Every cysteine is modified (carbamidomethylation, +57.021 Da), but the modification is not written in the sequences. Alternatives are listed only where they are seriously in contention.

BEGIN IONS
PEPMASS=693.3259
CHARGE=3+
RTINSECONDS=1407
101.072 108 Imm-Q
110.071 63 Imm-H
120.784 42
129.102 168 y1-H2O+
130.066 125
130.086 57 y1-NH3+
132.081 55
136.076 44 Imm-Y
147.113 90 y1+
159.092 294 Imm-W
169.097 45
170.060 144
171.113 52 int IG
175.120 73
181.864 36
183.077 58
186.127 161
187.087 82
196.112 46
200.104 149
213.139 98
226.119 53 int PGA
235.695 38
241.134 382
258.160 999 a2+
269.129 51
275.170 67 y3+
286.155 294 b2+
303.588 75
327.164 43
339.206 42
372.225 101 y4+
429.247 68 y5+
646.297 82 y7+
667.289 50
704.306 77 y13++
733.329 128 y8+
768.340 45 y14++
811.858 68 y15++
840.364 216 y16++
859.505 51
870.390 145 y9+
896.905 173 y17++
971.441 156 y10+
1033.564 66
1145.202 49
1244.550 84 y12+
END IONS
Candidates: {"WVIGSQYCLTHSGCGPGAK": "99%"}
Mods: only the fixed ones | Molecular formula: C90H136N26O27S2 | Calculated monoisotopic mass: 2076.9510 Da | Precursor mass error: +2.4 ppm | Matched intensity: 65% | Protein match: Uncharacterized protein (H312_01102, A0A059F3G4) | Taxon: Anncaliia algerae

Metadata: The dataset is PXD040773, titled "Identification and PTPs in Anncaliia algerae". The sample was prepared from Anncaliia algerae. Sample details: material: purified polar tubes from germinated spores; extract: total extract: 2.5% SDS with 100 mM DTT. The enzyme used for digestion was trypsin. Instrument: Q Exactive HF, HCD.